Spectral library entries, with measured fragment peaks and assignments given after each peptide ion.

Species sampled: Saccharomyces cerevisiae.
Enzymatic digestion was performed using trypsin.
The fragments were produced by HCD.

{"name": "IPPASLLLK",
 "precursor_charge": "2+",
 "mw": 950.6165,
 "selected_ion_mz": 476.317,
 "peaks": {"102.056": 10, "110.072": 37, "120.081": 100, "120.092": 9, "127.051": 7, "129.067": 7, "129.103": [57, "y1-H2O"], "130.066": 29, "130.087": [29, "y1-NH3"], "133.087": 16, "136.076": 39, "147.078": 12, "147.114": [52, "y1"], "149.046": 12, "159.093": 34, "159.109": 6, "166.062": 8, "176.108": 7, "183.150": [31, "a2"], "209.141": 6, "211.145": [20, "b2"], "221.086": 12, "221.130": 38, "225.045": 9, "233.165": 22, "234.146": 13, "237.137": 13, "239.097": 10, "249.125": 9, "260.198": [7, "y2"], "262.142": 12, "283.147": 6, "294.183": 19, "295.106": 9, "306.157": 8, "313.152": 6, "324.168": 13, "348.637": 6, "363.191": 17, "369.127": 6, "369.218": [15, "int(PASL)"], "371.249": [16, "y7^2"], "373.278": [6, "y3"], "402.968": 10, "411.200": 13, "419.775": [54, "y8^2"], "434.665": 14, "435.164": 18, "444.290": 8, "457.249": 7, "457.819": 6, "458.261": 9, "467.241": 7, "467.733": 7, "482.299": [12, "int(PASLL)"], "579.361": [8, "b6"], "595.384": [7, "int(PASLLL)"], "597.296": 9, "643.315": 10, "644.442": [8, "y6"], "691.404": 9, "741.492": [70, "y7"], "806.435": 22, "919.522": 15}}
Reliability: confident

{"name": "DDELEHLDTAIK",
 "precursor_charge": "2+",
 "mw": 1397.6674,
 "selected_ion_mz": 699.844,
 "peaks": {"101.071": 10, "102.056": [16, "immonium E"], "110.072": [27, "immonium H"], "120.081": 100, "129.103": [54, "y1-H2O"], "130.087": [42, "y1-NH3"], "136.077": 27, "144.890": 7, "147.114": [61, "y1"], "157.135": 17, "167.266": 7, "175.120": 9, "191.119": 32, "201.124": 10, "209.106": 9, "219.114": 30, "231.062": [15, "b2"], "233.167": 15, "234.146": 17, "242.152": 9, "246.183": 8, "260.202": [10, "y2"], "268.116": 7, "296.150": 8, "326.173": 15, "332.199": 10, "345.823": 8, "353.170": 23, "360.105": [20, "b3"], "379.898": 8, "404.252": 12, "425.246": 9, "432.282": [8, "y4"], "437.265": 10, "438.266": 11, "441.267": 9, "547.313": [11, "y5"], "578.508": 8, "582.230": 8, "635.273": 9, "665.309": 7, "670.412": 9, "797.459": [18, "y7"], "908.469": [9, "y8-H2O"], "926.502": [10, "y8"], "1068.449": [14, "b9"], "1121.488": [11, "b10-H2O"], "1139.511": [14, "b10"]}}
Reliability: confident